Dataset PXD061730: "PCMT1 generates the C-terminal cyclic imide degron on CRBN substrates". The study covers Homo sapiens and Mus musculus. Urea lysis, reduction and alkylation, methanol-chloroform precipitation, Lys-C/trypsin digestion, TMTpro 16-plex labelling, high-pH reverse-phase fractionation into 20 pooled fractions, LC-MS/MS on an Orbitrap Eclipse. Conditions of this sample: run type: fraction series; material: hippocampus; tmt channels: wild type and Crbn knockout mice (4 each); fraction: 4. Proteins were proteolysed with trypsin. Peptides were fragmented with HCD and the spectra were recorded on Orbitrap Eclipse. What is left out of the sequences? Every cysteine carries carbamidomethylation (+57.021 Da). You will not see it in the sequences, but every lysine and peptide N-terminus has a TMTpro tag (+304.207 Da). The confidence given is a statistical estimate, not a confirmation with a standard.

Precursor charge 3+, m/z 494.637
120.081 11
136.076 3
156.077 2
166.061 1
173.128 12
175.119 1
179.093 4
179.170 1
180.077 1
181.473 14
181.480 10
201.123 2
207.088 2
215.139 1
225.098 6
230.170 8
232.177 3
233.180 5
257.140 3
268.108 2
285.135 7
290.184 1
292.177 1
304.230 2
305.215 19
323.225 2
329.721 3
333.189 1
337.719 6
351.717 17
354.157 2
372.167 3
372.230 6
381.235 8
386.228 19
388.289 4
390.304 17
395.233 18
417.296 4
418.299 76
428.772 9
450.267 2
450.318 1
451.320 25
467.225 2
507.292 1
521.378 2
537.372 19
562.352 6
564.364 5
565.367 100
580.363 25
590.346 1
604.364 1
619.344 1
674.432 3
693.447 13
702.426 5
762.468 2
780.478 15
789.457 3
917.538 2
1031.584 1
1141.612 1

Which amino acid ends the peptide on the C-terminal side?
Lysine (K).

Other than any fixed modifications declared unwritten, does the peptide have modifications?
None to report.

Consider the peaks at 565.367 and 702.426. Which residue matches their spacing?
Observed difference: 137.059. Matching residue: histidine (H). Residue mass: 137.059.

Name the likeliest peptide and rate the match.
LFHSLEK [confident, 99%]

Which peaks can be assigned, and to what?
- 120.081: imm F
- 173.128: int. SL-CO
- 201.123: int. SL
- 207.088: int. HS-H2O
- 225.098: int. HS
- 257.140: int. FH-CO
- 285.135: int. FH
- 305.215: cleaved tag
- 351.717: b(3)++
- 354.157: int. FHS-H2O
- 372.167: int. FHS
- 386.228: b(4)-H2O++
- 390.304: a(1)
- 395.233: b(4)++
- 418.299: b(1)
- 450.267: y(5)-H2O++
- 451.320: y(1)
- 467.225: int. HSLE
- 507.292: b(6)-H2O++
- 537.372: a(2)
- 562.352: y(2)-H2O
- 565.367: b(2)
- 580.363: y(2)
- 674.432: a(3)
- 693.447: y(3)
- 702.426: b(3)
- 762.468: y(4)-H2O
- 780.478: y(4)
- 789.457: b(4)
- 917.538: y(5)
- 1031.584: b(6)

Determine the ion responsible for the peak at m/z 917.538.
It is y(5) at m/z 917.538: the last 5 residues (HSLEK), charge 1+.

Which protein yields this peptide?
Protein Hook homolog 3 (HOOK3, Q86VS8, Homo sapiens), residues 643 to 649; the same sequence is also encoded elsewhere (other genes: 1).

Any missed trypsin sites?
Zero.